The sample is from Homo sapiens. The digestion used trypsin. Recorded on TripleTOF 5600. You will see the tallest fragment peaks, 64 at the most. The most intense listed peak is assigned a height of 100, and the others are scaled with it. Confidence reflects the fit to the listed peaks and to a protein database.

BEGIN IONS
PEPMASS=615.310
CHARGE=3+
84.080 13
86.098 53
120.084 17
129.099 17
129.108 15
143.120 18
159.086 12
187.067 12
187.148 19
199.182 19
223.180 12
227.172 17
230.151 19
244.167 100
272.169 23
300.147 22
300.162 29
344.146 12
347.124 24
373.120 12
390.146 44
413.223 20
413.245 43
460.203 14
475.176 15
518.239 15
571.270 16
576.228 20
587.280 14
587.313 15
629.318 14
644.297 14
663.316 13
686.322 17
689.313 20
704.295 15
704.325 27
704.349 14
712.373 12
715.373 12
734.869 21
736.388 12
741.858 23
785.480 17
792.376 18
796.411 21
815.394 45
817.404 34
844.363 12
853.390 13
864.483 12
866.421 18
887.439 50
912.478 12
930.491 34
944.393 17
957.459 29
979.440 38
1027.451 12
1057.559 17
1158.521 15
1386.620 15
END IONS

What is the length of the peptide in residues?
The peptide has 16 residues.

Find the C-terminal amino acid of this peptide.
K, lysine.

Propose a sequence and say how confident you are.
1. LTFC(cam)HQGLSNVLDDPK, probability 0.99

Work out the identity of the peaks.
86.098  immonium L/I
120.084  immonium F
244.167  y2
344.146  internal-LDD
587.313  y5
629.318  b11++
741.858  y13++
792.376  b14-NH3++
815.394  y14++
844.363  b7
887.439  y8
957.459  b8
1027.451  b9-NH3
1057.559  y10
1158.521  b10

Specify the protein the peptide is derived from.
Dipeptidyl peptidase 9 (DPP9, Q86TI2), residues 222 to 237.

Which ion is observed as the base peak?
The ion at m/z 244.167 is y2, corresponding to the last 2 residues (PK), charge 1+.

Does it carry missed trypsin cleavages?
No missed cleavages.

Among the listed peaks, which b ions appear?
b7, b8, b10 and b11.